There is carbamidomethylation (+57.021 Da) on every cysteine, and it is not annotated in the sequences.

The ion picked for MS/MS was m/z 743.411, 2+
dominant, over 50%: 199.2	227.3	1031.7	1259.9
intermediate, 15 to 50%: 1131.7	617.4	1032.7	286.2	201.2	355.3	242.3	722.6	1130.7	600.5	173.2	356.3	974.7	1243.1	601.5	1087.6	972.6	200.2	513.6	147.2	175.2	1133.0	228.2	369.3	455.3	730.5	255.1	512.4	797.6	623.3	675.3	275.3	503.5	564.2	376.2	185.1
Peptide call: LIEVGNLEDDLKK
Match confidence: 0.99
Alternatives: nothing close
Modified residues: none; Chemical formula: C65H112N16O23; Theoretical neutral mass: 1484.8086 Da; Protein match: Probable 3-hydroxyacyl-CoA dehydrogenase (DR_2477, P83589); Location: 69-81; Observed mass: 1484.807 Da
Annotation: y1 = 147.2, y2 = 275.3, y4 = 503.5, y8 = 974.7, y9 = 1031.7, y10 = 1130.7, y11 = 1259.9, b2 = 227.3, b3 = 356.3, b4 = 455.3, b5 = 512.4, y6-NH3 = 730.5, b7-NH3 = 722.6, a2 = 199.2, y9 M+1 = 1032.7

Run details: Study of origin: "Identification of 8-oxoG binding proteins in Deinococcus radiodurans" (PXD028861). The analysed material came from Deinococcus radiodurans R1 = ATCC 13939 = DSM 20539. The study searches for proteins in Deinococcus radiodurans that preferentially bind RNA carrying the oxidative lesion 8-oxoG. Whole-cell lysates were pulled down with biotinylated RNA oligonucleotides carrying 8-oxoG or unmodified guanine, and the bound proteins were identified by LC-MS/MS and compared between the two baits. Recorded for this sample: strain: R1 (ATCC 13939); material: whole-cell lysate; genotype: wild type; treatment: 8-oxoG-modified RNA bait; medium: TGY; time: harvested at OD600 0.8; extract: RNA affinity pull-down eluate. The digestion used trypsin. The peptide ions were fragmented by HCD. Fragment m/z values are accurate only to about 0.5.